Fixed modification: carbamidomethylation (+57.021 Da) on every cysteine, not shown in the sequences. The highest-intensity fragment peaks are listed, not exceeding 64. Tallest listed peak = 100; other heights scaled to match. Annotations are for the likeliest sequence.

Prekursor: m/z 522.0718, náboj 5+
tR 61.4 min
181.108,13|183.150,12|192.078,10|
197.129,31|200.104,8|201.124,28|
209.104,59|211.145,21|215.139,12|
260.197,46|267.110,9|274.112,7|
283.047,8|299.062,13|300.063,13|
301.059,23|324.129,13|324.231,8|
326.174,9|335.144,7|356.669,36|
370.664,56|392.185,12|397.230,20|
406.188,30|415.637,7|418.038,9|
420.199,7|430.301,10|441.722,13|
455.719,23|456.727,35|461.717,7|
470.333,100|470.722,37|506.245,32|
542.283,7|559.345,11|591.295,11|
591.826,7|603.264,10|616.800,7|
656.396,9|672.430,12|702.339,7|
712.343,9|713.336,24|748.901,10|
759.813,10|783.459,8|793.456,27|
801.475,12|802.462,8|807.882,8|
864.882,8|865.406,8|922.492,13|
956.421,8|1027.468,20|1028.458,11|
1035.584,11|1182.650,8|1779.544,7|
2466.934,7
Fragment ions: [(470.333, "y4"), (260.197, "y2"), (470.722, "b9(2+)"), (506.245, "b10(2+)"), (201.124, "b2"), (793.456, "y7"), (397.230, "y7(2+)"), (324.129, "HAD internal"), (922.492, "y8"), (1035.584, "y9"), (591.295, "b12(2+)"), (748.901, "y13(2+)"), (656.396, "y6"), (324.231, "PLL internal"), (1182.650, "y10"), (461.717, "b9-H2O(2+)"), (591.826, "y10(2+)")]
Putative IDs:
1) TVAHHEAGHAVAGWFLEHADPLLK | very strong
Error: +1.4 ppm | Protein: AFG3 like matrix AAA peptidase subunit 2, isoform A (Afg3l2, Q8T4G5) | Residues: 588-611 | Taxon: Drosophila melanogaster | Precursor neutral mass: 2605.323 Da

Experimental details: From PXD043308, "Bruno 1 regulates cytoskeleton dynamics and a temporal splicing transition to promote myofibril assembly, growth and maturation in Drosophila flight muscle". The sample was sourced from Drosophila melanogaster. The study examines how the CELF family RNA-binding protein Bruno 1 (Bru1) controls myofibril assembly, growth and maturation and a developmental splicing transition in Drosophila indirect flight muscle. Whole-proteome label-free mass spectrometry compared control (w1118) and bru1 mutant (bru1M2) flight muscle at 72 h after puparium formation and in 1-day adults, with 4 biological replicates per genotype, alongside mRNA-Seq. Experimental condition: material: flight muscle. Proteolysis: trypsin. Acquisition: HCD on Q Exactive HF.